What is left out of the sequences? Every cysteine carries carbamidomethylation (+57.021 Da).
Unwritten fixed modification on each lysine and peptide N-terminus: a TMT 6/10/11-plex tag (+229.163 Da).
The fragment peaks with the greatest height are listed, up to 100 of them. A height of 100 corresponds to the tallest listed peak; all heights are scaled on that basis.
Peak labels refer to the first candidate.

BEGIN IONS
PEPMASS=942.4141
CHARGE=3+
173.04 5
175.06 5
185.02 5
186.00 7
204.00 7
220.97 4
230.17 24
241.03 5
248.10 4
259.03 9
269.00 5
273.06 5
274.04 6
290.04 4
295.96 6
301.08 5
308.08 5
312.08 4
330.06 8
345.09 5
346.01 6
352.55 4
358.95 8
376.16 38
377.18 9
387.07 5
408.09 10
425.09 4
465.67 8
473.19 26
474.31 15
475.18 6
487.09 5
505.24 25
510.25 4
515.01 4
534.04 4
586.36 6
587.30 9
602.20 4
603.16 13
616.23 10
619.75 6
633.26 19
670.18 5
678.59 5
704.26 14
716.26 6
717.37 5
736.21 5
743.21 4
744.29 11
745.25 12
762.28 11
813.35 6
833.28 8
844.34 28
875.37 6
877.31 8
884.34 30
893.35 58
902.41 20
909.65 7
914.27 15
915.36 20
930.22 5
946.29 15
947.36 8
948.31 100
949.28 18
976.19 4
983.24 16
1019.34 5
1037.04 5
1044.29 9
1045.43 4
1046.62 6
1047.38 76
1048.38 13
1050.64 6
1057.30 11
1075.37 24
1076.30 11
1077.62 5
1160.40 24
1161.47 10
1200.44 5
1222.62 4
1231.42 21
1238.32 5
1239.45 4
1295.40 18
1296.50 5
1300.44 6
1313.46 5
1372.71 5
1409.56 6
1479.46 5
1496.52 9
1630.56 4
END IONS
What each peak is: 376.16 = y1 +K; 505.24 = y2 +E; 633.26 = y3 +Q; 762.28 = y4 +E; 877.31 = y5 +D; 1044.29 = y6 +S[Phospho]; 587.30 = y7++ +E; 345.09 = b1 +D; 603.16 = b3 +EE; 704.26 = b4 +T; 948.31 = b6 +ED; 1047.38 = b7 +V; 1160.40 = b8 +L; 1231.42 = b9 +A; 744.29 = y4-H2O; 946.29 = y6-H3PO4; 1075.37 = y7-H3PO4; 619.75 = y8-H3PO4++; 1295.40 = y9-H3PO4; 1409.56 = y10-H3PO4; 1496.52 = y11-H3PO4; 736.21 = b12-H2O++; 983.24 = b16-H3PO4++; 1019.34 = a7; 616.23 = y3-NH3 or b9++; 377.18 = y1 M+1; 947.36 = y6-H3PO4 M+1; 949.28 = b6 M+1; 1045.43 = y6 M+1; 1048.38 = b7 M+1; 1076.30 = y7-H3PO4 M+1; 1161.47 = b8 M+1; 1296.50 = y9-H3PO4 M+1
Plausible peptides:
- DEETEDVLASNGYES[Phospho]DEQEK	0.95
Chemical formula: C108[13C]8H180N25[15N]2O52P
Bonds covered: 14 of 19
Precursor neutral mass: 2824.220 Da
Residues the ladder does not order: E5-D6, S10-Y13

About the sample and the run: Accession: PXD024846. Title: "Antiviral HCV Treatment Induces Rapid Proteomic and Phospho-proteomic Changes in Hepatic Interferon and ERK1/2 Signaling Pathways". The sample comes from Homo sapiens. Sample details: material: liver biopsy; clinical group: chronic hepatitis C virus infection; treatment: before and after direct-acting antiviral therapy mixed in TMT plex. Spectra from Orbitrap Fusion. Expect fragment mass errors of up to 0.5 m/z.